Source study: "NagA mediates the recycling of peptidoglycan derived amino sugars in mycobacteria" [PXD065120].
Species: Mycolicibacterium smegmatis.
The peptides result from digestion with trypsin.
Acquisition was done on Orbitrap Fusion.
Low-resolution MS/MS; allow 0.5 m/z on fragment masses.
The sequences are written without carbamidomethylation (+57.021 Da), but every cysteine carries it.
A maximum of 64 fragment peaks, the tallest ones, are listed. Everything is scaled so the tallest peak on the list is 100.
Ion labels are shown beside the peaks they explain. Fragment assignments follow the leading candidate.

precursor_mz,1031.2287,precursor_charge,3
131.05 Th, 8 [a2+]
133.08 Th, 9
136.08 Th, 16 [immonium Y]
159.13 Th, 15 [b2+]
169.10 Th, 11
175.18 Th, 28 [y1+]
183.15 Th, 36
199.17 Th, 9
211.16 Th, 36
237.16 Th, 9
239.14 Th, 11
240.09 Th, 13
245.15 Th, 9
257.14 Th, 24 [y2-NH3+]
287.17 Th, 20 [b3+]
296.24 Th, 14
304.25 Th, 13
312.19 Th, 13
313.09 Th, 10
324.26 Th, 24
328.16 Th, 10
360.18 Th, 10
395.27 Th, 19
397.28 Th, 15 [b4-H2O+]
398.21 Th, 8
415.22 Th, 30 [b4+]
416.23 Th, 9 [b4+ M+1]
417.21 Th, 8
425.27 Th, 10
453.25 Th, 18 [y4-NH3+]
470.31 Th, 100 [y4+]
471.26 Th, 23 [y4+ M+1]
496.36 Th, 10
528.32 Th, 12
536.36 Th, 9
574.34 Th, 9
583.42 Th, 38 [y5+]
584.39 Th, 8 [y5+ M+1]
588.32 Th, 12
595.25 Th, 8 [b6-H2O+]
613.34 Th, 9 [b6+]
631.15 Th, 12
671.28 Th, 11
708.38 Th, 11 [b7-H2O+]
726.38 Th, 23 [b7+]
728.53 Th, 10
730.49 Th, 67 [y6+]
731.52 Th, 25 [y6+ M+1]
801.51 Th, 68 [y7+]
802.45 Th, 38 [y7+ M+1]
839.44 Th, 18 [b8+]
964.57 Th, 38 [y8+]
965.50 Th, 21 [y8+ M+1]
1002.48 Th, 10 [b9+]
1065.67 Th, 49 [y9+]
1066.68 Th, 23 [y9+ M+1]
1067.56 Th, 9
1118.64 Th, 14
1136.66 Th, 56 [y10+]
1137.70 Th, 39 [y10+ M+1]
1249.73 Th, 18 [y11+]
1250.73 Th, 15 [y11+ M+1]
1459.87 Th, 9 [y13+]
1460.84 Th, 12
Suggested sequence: SAQQPTIIYTLTDEAPLLATYAFLPVVR
Probability correct: 0.99
Formula: C144H227N33O42; Calculated monoisotopic mass: 3090.6641 Da; Precursor error: +0.0 ppm; Matched intensity: 69%; Order not fixed by the main ion series: S1-A2, P5-T6, T10-A15, P16-L17, P25-V27